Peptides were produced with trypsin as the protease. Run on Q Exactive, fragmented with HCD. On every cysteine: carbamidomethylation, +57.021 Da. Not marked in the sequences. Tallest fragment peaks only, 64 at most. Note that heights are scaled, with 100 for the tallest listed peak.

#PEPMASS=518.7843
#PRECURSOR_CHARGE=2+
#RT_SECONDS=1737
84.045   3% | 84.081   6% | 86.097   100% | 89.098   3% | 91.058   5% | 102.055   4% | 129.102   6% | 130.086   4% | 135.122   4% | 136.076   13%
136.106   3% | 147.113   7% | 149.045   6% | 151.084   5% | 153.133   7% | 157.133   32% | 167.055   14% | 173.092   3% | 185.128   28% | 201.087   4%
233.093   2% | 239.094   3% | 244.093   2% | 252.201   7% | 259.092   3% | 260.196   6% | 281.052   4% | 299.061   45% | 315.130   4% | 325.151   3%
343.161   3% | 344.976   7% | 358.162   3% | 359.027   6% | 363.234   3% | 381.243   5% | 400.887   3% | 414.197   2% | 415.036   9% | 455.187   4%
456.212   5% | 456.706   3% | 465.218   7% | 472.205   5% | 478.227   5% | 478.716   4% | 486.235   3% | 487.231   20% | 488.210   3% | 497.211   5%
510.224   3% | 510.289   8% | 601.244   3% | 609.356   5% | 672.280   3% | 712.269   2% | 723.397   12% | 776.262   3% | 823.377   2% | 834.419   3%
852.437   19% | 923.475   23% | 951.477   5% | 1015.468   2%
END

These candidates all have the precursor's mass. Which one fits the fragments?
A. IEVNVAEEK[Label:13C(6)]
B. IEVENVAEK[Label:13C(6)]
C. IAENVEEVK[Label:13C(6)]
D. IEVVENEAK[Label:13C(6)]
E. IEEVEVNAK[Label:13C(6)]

C fits best.

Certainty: high
Explained peaks: 84.045 -> immonium E-18 | 86.097 -> immonium L/I | 102.055 -> immonium E | 135.122 -> y1-18 | 136.106 -> y1-17 | 153.133 -> y1 | 157.133 -> a2 | 173.092 -> internal-AE-28 | 185.128 -> b2 | 201.087 -> internal-AE | 244.093 -> internal-EN | 252.201 -> y2 | 259.092 -> internal-EE | 315.130 -> internal-AEN | 325.151 -> internal-ENV-18 | 343.161 -> internal-ENV | 358.162 -> internal-VEE | 363.234 -> y3-18 | 381.243 -> y3 | 414.197 -> internal-AENV | 472.205 -> internal-ENVE | 510.289 -> y4 | 609.356 -> y5 | 723.397 -> y6 | 852.437 -> y7 | 923.475 -> y8